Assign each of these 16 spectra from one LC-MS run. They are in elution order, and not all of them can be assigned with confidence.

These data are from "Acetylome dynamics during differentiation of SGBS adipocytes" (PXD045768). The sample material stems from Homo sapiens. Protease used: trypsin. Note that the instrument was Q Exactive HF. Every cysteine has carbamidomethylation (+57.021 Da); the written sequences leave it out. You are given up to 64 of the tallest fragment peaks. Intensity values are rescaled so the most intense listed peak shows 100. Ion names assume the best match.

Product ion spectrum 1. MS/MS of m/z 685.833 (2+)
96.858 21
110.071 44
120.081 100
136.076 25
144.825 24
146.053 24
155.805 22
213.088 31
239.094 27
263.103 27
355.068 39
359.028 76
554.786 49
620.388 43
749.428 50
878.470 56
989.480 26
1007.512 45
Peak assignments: {"immonium F": 120.081, "b2": 263.103, "y8^2": 554.786, "y4": 620.388, "y5": 749.428, "y6": 878.470, "y7": 1007.512}
Best candidate: FDTEEEFKK[Acetyl]R, about even, 55%; alternatively FDTEEEFK[Acetyl]KR, about even, 40%
Same sequence; the site is what is uncertain.
Organism: Homo sapiens

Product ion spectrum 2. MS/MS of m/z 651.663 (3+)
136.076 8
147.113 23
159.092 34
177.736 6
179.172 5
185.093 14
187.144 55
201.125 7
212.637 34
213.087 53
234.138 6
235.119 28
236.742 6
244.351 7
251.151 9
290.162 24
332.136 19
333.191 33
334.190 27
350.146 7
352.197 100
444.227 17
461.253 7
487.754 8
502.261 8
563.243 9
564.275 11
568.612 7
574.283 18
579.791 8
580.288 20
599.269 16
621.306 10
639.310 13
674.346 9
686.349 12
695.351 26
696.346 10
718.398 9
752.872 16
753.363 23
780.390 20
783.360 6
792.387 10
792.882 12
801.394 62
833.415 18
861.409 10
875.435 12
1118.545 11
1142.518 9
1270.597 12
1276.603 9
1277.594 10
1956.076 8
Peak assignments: {"y1": 147.113, "immonium W": 159.092, "int. PD-CO": 185.093, "a2": 187.144, "int. PD": 213.087, "int. HP": 235.119, "int. LH": 251.151, "y2": 333.191, "b3-H2O": 334.190, "int. HPD": 350.146, "b3": 352.197, "y3-NH3": 444.227, "y3": 461.253, "y7^2": 502.261, "b5": 564.275, "y14^3": 580.288, "int. PDLGTD": 599.269, "y11-H2O^2": 686.349, "y11^2": 695.351, "y5": 718.398, "y12^2": 752.872, "y13-H2O^2": 792.387, "y13-NH3^2": 792.882, "y13^2": 801.394, "y6": 833.415, "y14-NH3^2": 861.409, "y8": 1118.545, "y10": 1276.603}
Best candidate: TLHPDLGTDK[Acetyl]DKEQWK, highly likely, 95%; alternatively TLHPDLGTDKDK[Acetyl]EQWK, less likely, 5%
Same sequence; the site is what is uncertain.
Modified residues: acetylation on K10
Backbone bonds with an ion: 12 of 15
Organism: Homo sapiens

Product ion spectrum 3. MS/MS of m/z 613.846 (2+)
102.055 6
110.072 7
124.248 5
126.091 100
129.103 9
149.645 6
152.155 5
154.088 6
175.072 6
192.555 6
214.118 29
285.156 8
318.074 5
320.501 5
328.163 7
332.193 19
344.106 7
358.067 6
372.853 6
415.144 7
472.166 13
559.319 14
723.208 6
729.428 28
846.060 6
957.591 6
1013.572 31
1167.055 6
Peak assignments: no ion series assigned
Best candidate: not identified

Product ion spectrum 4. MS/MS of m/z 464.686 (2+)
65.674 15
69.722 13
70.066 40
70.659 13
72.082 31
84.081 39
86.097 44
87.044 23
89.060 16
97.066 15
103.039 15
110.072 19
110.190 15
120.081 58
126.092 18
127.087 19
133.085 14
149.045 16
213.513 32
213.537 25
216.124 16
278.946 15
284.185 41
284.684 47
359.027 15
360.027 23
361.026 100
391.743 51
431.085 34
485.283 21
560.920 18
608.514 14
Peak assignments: no ion series assigned
Best candidate: unidentified

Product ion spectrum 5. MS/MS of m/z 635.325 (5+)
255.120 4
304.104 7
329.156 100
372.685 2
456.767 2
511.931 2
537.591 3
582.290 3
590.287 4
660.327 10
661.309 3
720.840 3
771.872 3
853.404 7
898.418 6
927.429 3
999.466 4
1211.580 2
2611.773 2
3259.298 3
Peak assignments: no ion series assigned
Best candidate: unassigned

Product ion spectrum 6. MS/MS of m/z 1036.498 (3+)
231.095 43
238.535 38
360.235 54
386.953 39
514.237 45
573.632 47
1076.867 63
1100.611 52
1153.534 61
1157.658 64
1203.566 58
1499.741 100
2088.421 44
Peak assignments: {"b2": 231.095, "y3": 360.235, "y10": 1153.534, "y21^2": 1203.566}
Best candidate: TESTLK[Acetyl]TTQFSCTLGEKFEETTADGRK, about even, 55%

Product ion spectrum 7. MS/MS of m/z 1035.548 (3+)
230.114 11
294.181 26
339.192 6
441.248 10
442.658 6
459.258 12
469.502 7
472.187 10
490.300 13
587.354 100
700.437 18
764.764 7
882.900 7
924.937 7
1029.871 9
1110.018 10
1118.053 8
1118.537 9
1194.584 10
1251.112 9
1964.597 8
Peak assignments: {"b2": 230.114, "y2": 294.181, "int. PPVF": 441.248, "b4-NH3": 472.187, "y4": 490.300, "y5": 587.354, "y6": 700.437, "b16-NH3^2": 924.937, "precursor-NH3^3": 1029.871, "b19^2": 1118.053, "b20-NH3^2": 1194.584, "b21-NH3^2": 1251.112}
Best candidate: QTMQVDEHARPQTTLEQLQK[Acetyl]LPPVFK, about even, 60%

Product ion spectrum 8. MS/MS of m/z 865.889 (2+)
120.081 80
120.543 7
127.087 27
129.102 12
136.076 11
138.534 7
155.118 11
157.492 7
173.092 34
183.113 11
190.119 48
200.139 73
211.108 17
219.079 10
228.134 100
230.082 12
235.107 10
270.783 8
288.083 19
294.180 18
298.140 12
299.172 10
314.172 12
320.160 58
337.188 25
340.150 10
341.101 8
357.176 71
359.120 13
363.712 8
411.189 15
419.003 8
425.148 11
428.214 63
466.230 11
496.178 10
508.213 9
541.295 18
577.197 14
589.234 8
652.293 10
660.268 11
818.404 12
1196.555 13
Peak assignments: no ion series assigned
Best candidate: no confident match

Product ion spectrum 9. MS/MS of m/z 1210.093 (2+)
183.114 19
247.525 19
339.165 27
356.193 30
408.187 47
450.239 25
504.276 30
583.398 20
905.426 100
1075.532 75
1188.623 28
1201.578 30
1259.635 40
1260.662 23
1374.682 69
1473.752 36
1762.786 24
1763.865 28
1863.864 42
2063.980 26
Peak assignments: {"b3-NH3": 339.165, "b3": 356.193, "y4": 504.276, "y8": 905.426, "y9": 1075.532, "y10": 1188.623, "precursor-NH3^2": 1201.578, "y12": 1374.682, "y13": 1473.752, "y16": 1863.864, "y18": 2063.980}
Best candidate: QVQSLTCEVDALK[Acetyl]GTNESLER, highly likely, 90%
Modified residues: acetylation on K13
Backbone bonds with an ion: 8 of 20
Organism: Homo sapiens

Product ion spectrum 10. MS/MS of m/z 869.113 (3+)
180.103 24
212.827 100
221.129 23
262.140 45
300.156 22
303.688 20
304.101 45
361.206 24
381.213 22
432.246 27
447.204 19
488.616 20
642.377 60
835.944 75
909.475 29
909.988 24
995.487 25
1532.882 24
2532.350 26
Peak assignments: {"y2": 262.140, "y3": 361.206, "y4": 432.246, "y6": 642.377, "y15^2": 835.944, "y16^2": 909.475}
Best candidate: VLM[Oxidation]EK[Acetyl]EFPGFLENQKDPLAVDK, more likely than not, 80%; alternatively [Acetyl]-VLM[Oxidation]EKEFPGFLENQKDPLAVDK, less likely, 10%
Same sequence; the site is what is uncertain.
Organism: Homo sapiens

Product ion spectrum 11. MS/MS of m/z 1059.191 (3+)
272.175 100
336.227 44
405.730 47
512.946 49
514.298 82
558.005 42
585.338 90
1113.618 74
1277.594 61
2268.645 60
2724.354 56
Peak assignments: {"y2": 272.175, "b10^2": 585.338, "y19^2": 1277.594}
Best candidate: LPLLGQRYLDLLTTWYCSFKDCCPR, less likely, 35%

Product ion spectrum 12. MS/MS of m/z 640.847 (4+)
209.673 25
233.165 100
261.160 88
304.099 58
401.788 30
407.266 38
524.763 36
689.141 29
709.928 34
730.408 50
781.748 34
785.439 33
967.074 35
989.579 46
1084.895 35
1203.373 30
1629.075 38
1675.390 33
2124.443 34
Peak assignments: {"a2": 233.165, "b2": 261.160, "y3": 407.266, "b6": 730.408, "y9": 989.579}
Best candidate: FLEIGK[Acetyl]FDLSQNHPLGMAIFLK, about even, 60%

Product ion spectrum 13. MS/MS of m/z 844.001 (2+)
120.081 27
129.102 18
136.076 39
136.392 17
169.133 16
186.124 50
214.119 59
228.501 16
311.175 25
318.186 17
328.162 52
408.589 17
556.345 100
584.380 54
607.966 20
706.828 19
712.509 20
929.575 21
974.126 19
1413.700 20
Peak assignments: {"immonium F": 120.081, "y1-H2O": 129.102, "a2": 186.124, "b2": 214.119, "b3": 328.162, "y5": 556.345, "y8": 929.575}
Best candidate: NVNIFK[Acetyl]FIIPNVVK, highly likely, 90%
Modified residues: acetylation on K6
Backbone bonds with an ion: 4 of 13
Organism: Homo sapiens

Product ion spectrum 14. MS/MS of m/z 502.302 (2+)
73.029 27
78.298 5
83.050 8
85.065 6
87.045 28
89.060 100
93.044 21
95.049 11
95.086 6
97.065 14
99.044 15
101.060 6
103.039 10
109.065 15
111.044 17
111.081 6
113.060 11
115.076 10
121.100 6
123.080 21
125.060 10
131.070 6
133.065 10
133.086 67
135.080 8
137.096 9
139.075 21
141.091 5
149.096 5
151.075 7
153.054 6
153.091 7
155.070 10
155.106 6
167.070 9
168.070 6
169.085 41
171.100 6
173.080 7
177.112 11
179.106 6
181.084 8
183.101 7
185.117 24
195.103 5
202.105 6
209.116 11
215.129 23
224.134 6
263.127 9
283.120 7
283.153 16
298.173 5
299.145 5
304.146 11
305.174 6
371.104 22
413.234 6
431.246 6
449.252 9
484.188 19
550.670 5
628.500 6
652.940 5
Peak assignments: no ion series assigned
Best candidate: no peptide assigned

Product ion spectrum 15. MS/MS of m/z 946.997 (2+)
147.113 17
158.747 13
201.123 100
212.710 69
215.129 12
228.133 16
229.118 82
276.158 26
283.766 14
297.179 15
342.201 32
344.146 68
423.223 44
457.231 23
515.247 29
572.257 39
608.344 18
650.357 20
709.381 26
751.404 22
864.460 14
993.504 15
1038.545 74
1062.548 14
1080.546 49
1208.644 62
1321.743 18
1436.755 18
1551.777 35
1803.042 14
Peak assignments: {"y1": 147.113, "a2": 201.123, "b2": 229.118, "y2": 276.158, "b3": 342.201, "int. LDD": 344.146, "y3": 423.223, "b4": 457.231, "b5": 572.257, "y5": 608.344, "y6": 709.381, "y9": 1038.545, "y10": 1208.644, "y11": 1321.743, "y12": 1436.755, "y13": 1551.777}
Best candidate: DLLDDLK[Acetyl]SELTGKFEK, more likely than not, 70%; alternatively DLLDDLKSELTGK[Acetyl]FEK, less likely, 30%
Same sequence; the site is what is uncertain.
Organism: Homo sapiens

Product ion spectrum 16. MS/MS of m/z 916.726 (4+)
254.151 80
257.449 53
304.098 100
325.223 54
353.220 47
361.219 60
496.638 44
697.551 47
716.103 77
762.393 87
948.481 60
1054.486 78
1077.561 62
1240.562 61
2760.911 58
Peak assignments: {"y3": 361.219, "y9": 948.481, "b10": 1054.486, "b11": 1240.562}
Best candidate: ALEQGHTVAM[Oxidation]WIPGVVPLSSLAQWGASVAMQAVSR, about even, 60%